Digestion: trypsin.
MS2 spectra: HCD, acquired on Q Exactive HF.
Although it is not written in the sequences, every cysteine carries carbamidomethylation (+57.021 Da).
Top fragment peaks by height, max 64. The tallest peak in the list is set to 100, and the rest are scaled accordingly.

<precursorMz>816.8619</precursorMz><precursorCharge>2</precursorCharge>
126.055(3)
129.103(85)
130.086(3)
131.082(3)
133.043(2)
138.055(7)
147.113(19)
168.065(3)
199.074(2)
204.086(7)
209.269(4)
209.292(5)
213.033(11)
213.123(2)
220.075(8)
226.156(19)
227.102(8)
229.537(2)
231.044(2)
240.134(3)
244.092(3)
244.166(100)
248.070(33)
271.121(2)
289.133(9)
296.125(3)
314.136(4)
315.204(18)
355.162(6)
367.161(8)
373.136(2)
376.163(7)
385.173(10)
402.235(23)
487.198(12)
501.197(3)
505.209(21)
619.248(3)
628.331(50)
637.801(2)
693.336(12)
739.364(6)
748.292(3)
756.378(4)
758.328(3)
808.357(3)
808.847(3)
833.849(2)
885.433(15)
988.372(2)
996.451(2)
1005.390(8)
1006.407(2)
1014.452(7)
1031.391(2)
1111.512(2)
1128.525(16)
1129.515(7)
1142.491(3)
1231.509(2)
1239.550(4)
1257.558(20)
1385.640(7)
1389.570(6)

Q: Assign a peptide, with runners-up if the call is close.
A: SCKENEEQPESAPK
Match probability: 99%
Lower-ranked matches: -

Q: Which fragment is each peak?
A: 147.113 y1, 244.166 y2, 315.204 y3, 402.235 y4, 628.331 y6, 756.378 y7, 885.433 y8, 1128.525 y10, 1257.558 y11, 1385.640 y12, 693.336 y12^2, 248.070 b2, 376.163 b3, 505.209 b4, 619.248 b5, 748.292 b6, 1005.390 b8, 1231.509 b10, 1389.570 b12, 129.103 y1-H2O, 130.086 y1-NH3, 226.156 y2-H2O, 739.364 y7-NH3, 996.451 y9-H2O, 1111.512 y10-NH3, 1239.550 y11-H2O, 487.198 b4-H2O, 988.372 b8-NH3, 220.075 a2, 808.357 precursor-NH3^2, 227.102 int. PE, 244.092 int. EN, 289.133 int. CK, 296.125 int. PES-H2O, 314.136 int. PES, 355.162 int. EQP, 373.136 int. ENE, 385.173 int. PESA, 501.197 int. NEEQ, 133.043 imm. C(cam)

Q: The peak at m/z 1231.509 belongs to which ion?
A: m/z 1231.509 = b10; the first 10 residues (SCKENEEQPE), charge 1+.

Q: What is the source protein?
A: Transcription elongation factor S-II protein-like 1 (TCEAL1, A0ABI7Z5J5), residues 4 to 17.

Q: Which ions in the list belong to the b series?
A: b2, b3, b4, b5, b6, b8, b10 and b12.

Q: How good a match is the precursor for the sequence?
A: Referenced to the computed m/z of 816.8621, the error is -0.3 ppm.